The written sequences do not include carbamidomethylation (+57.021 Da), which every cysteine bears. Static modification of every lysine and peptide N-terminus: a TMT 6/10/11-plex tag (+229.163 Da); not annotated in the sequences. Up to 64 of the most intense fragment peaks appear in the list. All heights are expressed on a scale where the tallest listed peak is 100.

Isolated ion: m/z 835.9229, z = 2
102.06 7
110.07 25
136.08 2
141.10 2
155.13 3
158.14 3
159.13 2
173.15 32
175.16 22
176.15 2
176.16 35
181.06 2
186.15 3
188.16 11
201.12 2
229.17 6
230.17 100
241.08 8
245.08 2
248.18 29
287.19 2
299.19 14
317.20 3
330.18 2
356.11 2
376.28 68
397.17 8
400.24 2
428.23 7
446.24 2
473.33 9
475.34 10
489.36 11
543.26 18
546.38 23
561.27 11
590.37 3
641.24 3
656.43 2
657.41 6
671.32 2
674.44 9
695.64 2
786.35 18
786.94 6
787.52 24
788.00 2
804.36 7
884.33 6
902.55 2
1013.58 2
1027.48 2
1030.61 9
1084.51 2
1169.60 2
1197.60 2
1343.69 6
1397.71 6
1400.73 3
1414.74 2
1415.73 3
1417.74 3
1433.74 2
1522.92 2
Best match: S[+79.9663]EDQDLQGLK - 99%
Elemental formula: C62[13C]8H118N15[15N]2O27P
Theoretical neutral mass: 1669.8330 Da
Matched intensity: 54%
From protein: Methyl-CpG-binding protein 2 (MECP2, P51608)
Residues whose order the peaks leave open: E2-D3
Fragment assignments:
E immonium: 102.06
whole tag: 230.17
y1: 376.28
b1: 397.17
b2-H3PO4: 428.23
y2: 489.36
b3-H3PO4: 543.26
y3: 546.38
b3: 641.24
y4-H2O: 656.43
y4-NH3: 657.41
b4-H3PO4: 671.32
y4: 674.44
b5-H3PO4: 786.35
p-H3PO4^2: 786.94
y5: 787.52
b5: 884.33
y6: 902.55
y7-NH3: 1013.58
b7-H3PO4: 1027.48
y7: 1030.61
b8-H3PO4: 1084.51
b9-H3PO4: 1197.60

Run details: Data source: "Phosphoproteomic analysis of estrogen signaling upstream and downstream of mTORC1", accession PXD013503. The sample was prepared from Homo sapiens. MS used: Q Exactive.